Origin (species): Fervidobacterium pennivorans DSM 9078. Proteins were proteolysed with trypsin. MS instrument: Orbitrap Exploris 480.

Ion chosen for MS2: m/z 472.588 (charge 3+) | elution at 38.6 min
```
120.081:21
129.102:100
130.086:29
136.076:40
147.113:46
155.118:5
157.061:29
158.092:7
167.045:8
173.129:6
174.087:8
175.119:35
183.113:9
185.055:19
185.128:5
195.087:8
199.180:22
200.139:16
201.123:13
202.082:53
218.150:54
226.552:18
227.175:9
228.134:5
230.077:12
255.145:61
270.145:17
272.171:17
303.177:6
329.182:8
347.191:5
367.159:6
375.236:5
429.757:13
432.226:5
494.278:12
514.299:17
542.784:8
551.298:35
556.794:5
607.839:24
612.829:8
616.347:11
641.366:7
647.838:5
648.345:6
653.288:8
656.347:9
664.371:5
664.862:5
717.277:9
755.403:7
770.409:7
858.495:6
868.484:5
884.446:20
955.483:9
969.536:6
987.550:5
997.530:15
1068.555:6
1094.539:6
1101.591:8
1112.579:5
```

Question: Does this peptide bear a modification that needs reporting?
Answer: No, none.

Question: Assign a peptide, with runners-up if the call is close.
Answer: SNINELREIEAK (almost certain, 99%)

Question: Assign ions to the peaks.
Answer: y1-H2O = 129.102; y2 = 218.150; b2 = 202.082; y1 = 147.113; y9++ = 551.298; y1-NH3 = 130.086; y10++ = 607.839; b2-NH3 = 185.055; y2-H2O = 200.139; y7++ = 429.757; y2-NH3 = 201.123; y8++ = 494.278; y11-NH3++ = 656.347; y3-H2O = 329.182; a2 = 174.087; y9 = 1101.591; y9-NH3++ = 542.784; y8-H2O = 969.536; y7 = 858.495; y8 = 987.550; y3 = 347.191; y11++ = 664.862

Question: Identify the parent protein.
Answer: Probable tRNA sulfurtransferase (thiI, H9UAT2), residues 355 to 366.